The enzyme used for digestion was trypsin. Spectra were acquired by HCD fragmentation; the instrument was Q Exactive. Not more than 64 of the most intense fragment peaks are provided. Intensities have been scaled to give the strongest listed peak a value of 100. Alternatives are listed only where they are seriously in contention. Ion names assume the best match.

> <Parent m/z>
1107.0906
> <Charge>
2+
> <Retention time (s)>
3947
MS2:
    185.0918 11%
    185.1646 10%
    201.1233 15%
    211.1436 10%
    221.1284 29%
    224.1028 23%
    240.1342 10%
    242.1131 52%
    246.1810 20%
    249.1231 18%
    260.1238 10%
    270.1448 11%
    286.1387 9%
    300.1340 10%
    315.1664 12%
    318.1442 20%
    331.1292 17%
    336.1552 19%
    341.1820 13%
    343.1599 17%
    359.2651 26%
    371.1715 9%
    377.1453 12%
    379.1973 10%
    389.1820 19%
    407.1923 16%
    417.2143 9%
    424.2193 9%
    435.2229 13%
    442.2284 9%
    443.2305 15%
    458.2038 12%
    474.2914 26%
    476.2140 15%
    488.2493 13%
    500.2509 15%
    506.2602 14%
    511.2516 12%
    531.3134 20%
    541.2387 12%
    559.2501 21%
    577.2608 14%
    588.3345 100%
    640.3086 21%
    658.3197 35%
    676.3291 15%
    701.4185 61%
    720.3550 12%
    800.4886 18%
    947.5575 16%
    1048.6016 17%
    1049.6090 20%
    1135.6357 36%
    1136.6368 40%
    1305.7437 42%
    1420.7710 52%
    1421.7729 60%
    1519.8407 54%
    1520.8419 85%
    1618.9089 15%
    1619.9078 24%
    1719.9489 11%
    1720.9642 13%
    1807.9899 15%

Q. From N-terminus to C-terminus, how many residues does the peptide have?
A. Residue count: 22.

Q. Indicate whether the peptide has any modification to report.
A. Yes, this peptide carries deamidation on N19.

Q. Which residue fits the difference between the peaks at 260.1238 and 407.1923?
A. Gap 147.0685: phenylalanine (F), residue mass 147.0684.

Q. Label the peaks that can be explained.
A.
246.1810 y(2) +VK
359.2651 y(3) +L
474.2914 y(4) +N[Deamidated]
531.3134 y(5) +G
588.3345 y(6) +G
701.4185 y(7) +I
800.4886 y(8) +V
947.5575 y(9) +F
1048.6016 y(10) +T
1135.6357 y(11) +S
1305.7437 y(13) +GL
1420.7710 y(14) +D
1519.8407 y(15) +V
1618.9089 y(16) +V
1719.9489 y(17) +T
260.1238 b(3) +GTT
407.1923 b(4) +F
242.1131 b(3)-H2O
389.1820 b(4)-H2O
476.2140 b(5)-H2O
577.2608 b(6)-H2O
676.3291 b(7)-H2O
379.1973 a(4)
201.1233 int. TV
221.1284 int. TF-CO
249.1231 int. TF
286.1387 int. DGL
318.1442 int. TFS-H2O
336.1552 int. TFS
343.1599 int. IGGN[Deamidated]
435.2229 int. FSTV
1049.6090 y(10)+i
1136.6368 y(11)+i
1421.7729 y(14)+i
1520.8419 y(15)+i
1619.9078 y(16)+i
1720.9642 y(17)+i

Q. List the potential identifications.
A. GTTFSTVVDGLSTFVIGGN[Deamidated]LVK
Match probability: 99%
Other candidates: none

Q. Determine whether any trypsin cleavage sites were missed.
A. It has none.

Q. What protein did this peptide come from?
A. Glyceraldehyde-3-phosphate dehydrogenase (gap, B5Y8H9, Coprothermobacter proteolyticus), residues 288 to 309.

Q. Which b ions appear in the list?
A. b3 and b4.